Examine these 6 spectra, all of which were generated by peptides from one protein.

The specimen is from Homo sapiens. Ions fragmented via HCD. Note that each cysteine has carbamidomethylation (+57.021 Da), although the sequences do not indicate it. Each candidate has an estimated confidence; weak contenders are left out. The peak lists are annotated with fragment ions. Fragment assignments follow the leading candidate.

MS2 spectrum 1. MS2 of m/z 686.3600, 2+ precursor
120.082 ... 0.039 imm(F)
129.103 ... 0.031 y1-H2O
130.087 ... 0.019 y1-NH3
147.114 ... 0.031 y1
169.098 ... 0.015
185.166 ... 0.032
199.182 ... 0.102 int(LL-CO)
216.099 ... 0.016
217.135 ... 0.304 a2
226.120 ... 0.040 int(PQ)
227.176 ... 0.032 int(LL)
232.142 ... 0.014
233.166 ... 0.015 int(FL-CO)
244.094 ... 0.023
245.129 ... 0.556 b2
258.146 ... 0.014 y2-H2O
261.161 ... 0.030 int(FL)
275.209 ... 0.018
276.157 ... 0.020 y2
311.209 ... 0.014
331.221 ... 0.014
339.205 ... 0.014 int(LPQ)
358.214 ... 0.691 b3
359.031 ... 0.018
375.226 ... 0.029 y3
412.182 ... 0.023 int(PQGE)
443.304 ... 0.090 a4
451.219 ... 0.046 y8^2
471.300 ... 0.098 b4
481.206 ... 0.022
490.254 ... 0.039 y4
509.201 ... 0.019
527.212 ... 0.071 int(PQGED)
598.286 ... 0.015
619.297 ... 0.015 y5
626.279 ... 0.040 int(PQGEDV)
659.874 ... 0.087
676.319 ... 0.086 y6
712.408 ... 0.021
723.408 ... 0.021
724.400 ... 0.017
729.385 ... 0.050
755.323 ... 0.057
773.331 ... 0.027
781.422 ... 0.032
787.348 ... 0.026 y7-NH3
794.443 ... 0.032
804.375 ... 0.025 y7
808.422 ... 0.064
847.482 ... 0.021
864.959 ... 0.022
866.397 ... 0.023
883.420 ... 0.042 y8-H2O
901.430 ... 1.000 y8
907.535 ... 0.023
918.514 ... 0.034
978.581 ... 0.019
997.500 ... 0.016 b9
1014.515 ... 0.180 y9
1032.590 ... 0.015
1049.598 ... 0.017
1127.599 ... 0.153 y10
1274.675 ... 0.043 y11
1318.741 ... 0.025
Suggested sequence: PFLLPQGEDVEK
Confidence: 0.90
Next best: nothing close

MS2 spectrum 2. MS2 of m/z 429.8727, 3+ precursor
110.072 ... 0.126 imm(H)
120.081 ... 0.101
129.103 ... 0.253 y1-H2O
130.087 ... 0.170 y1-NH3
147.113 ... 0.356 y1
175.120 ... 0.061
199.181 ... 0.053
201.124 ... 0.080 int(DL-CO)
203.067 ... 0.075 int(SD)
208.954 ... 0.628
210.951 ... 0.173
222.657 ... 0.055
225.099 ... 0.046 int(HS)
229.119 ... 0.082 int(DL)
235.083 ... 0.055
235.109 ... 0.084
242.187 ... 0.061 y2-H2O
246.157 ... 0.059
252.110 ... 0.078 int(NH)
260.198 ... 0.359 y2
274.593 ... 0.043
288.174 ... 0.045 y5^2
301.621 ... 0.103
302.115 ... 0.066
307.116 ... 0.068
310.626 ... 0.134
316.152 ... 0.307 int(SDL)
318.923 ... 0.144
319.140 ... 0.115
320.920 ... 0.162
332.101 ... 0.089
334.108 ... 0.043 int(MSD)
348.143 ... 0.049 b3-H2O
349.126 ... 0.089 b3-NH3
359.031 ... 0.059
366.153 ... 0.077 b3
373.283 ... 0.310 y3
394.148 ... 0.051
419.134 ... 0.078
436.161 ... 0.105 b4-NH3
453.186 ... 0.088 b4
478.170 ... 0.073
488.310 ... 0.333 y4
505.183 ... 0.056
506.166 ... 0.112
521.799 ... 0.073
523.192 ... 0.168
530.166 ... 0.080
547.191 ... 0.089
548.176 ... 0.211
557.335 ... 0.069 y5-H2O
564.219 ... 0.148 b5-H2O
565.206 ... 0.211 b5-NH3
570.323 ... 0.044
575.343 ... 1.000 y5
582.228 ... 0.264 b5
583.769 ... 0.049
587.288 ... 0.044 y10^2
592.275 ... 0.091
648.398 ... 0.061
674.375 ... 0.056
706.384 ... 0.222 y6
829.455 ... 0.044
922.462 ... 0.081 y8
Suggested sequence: NNHSEMSDLLK
Confidence: 0.95
Next best: nothing close

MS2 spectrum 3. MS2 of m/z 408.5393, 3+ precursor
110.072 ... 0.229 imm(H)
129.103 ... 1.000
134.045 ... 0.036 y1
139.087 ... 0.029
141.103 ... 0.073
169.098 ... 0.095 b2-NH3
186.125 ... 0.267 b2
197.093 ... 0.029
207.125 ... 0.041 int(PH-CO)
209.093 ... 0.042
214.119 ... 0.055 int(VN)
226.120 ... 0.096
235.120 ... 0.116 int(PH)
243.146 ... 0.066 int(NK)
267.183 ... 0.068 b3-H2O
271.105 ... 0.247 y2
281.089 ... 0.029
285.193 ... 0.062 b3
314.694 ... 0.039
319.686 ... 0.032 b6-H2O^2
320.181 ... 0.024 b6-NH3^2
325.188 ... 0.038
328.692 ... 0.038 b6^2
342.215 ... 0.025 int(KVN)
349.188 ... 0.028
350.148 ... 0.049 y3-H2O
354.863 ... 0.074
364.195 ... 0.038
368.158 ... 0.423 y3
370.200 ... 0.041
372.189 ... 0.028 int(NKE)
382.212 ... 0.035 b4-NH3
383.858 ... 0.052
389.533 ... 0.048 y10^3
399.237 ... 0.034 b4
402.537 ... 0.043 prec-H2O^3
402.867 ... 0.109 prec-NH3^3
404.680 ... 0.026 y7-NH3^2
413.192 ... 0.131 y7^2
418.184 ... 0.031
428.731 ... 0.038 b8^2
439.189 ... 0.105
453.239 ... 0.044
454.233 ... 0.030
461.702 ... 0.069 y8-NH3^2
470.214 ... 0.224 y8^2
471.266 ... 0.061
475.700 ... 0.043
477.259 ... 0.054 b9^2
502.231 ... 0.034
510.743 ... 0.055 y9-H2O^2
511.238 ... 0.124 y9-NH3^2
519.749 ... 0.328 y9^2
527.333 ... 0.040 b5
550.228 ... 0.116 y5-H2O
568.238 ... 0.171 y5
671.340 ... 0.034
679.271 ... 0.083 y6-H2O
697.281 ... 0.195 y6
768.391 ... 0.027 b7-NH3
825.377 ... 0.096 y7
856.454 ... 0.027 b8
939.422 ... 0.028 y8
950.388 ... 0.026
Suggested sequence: GKVNKEEAPHD
Confidence: 0.99
Next best: nothing close

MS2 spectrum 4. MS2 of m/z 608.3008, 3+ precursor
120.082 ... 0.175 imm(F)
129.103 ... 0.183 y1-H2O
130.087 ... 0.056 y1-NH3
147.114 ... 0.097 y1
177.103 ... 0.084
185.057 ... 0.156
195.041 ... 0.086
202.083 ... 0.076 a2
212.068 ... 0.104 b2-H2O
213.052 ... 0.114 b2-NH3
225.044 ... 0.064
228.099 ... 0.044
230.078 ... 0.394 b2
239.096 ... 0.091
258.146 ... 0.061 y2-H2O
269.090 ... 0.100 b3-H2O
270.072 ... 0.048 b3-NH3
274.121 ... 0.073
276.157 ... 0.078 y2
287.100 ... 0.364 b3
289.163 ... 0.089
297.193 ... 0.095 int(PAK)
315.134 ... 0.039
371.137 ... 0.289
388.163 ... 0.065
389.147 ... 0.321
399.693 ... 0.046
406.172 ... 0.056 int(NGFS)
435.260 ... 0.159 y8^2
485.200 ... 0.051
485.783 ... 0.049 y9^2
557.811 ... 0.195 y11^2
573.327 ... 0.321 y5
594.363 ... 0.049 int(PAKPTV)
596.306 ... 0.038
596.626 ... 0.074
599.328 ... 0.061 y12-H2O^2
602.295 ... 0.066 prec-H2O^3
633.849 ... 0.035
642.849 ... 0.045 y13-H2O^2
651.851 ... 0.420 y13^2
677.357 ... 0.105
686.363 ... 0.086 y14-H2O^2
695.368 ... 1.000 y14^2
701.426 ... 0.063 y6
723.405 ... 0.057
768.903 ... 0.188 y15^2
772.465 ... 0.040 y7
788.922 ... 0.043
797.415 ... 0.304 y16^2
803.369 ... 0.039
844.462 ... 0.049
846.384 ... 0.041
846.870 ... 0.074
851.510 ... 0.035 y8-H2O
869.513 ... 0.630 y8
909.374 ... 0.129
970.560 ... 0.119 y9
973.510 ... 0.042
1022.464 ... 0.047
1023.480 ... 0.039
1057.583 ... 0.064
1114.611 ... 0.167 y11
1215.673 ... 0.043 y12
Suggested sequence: DNGFSSTGSTPAKPTVEK
Confidence: 0.99
Next best: nothing close

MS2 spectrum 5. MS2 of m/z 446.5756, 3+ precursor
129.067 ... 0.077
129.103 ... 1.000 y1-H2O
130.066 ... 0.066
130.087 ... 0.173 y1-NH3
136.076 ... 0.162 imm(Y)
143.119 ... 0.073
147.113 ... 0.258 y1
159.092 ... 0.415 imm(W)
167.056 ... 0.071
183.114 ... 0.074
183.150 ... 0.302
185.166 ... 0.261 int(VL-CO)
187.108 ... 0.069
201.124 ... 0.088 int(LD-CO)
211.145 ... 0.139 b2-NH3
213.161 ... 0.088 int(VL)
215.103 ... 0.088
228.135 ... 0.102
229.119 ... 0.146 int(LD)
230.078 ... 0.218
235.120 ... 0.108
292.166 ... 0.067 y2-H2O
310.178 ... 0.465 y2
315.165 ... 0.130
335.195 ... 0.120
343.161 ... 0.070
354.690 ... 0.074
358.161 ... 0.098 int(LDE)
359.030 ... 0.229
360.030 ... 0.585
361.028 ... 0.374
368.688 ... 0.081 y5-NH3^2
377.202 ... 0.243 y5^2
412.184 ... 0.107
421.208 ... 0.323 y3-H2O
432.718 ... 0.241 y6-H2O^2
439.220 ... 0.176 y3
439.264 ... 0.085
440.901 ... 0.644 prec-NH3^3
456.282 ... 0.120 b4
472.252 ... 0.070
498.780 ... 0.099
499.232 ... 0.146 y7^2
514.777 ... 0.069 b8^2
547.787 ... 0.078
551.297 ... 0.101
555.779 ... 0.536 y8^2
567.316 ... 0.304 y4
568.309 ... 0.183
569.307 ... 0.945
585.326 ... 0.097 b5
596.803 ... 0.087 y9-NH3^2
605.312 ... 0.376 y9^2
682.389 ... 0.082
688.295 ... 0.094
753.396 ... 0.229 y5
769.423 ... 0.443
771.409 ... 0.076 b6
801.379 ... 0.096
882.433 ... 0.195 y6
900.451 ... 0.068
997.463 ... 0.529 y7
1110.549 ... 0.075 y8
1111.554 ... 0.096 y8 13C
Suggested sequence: KVLDEWKEYK
Confidence: 0.99
Next best: nothing close

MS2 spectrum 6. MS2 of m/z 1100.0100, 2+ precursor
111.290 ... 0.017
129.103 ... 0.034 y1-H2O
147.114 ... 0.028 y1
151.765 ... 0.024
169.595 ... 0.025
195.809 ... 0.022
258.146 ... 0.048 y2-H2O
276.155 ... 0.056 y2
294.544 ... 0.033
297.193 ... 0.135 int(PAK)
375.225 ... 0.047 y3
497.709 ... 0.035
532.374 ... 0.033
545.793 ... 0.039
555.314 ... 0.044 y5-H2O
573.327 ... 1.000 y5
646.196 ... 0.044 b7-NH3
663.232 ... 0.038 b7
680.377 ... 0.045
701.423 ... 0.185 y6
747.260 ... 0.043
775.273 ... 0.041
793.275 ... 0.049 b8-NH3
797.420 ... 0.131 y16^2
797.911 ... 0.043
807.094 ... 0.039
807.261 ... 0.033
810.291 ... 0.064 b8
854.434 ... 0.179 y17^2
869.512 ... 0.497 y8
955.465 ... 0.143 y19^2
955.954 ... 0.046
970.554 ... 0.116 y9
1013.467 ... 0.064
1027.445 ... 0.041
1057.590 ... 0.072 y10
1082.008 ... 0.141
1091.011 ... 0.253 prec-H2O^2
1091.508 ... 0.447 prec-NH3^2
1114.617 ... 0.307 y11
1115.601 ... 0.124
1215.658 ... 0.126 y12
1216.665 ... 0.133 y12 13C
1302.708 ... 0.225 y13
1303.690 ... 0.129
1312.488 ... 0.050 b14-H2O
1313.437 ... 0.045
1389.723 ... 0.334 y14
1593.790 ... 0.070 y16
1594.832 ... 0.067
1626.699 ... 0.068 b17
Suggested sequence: SSDSDNGFSSTGSTPAKPTVEK
Confidence: 0.99
Next best: nothing close

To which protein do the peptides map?
m7GpppN-mRNA hydrolase (DCP2, Q8IU60).

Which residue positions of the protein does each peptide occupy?
PFLLPQGEDVEK (74-85), KVLDEWKEYK (85-94), GKVNKEEAPHD (129-139), SSDSDNGFSSTGSTPAKPTVEK (246-267), DNGFSSTGSTPAKPTVEK (250-267), NNHSEMSDLLK (302-312).

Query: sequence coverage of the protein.
65 of its 420 residues (15%).